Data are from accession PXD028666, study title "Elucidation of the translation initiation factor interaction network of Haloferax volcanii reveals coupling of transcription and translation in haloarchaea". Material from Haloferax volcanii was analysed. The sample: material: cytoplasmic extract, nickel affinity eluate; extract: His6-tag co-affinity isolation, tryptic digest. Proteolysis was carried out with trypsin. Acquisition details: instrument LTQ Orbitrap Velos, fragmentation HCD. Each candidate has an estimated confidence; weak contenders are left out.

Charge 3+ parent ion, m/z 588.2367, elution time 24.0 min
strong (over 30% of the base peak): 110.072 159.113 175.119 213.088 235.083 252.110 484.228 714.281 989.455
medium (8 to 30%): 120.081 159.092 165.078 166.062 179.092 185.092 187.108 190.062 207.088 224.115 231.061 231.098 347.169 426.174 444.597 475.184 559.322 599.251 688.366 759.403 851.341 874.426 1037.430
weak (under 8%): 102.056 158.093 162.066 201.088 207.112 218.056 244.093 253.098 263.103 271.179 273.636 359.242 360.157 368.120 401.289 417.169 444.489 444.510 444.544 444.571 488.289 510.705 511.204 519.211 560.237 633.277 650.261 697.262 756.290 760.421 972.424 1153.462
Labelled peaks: 110.072 H immonium | 120.081 F immonium | 158.093 y1-NH3 | 159.092 W immonium | 175.119 y1 | 185.092 internal PD-CO | 213.088 internal PD | 224.115 a2 | 231.061 internal DD | 235.083 b2-NH3 | 252.110 b2 | 263.103 internal DF | 347.169 y3 | 360.157 internal PDF | 368.120 internal HDD | 417.169 y7-H2O 2+ | 426.174 y7 2+ | 475.184 internal PDFD | 484.228 y4 | 510.705 y8-NH3 2+ | 511.204 y8-NH3 2+ 13C | 519.211 y8 2+ | 599.251 y5 | 650.261 y10 2+ | 714.281 y6 | 851.341 y7 | 1037.430 y8
Top hit: NHPDFDWHDDHGDR
Match confidence: 99%
Mods: none
Elemental formula: C75H95N25O26
Error: +0.1 ppm
Bonds covered: 9 of 13
Measured neutral mass: 1761.688 Da
Residues whose order the peaks leave open: N1-H2, P3-D4, F5-D6, G12-D13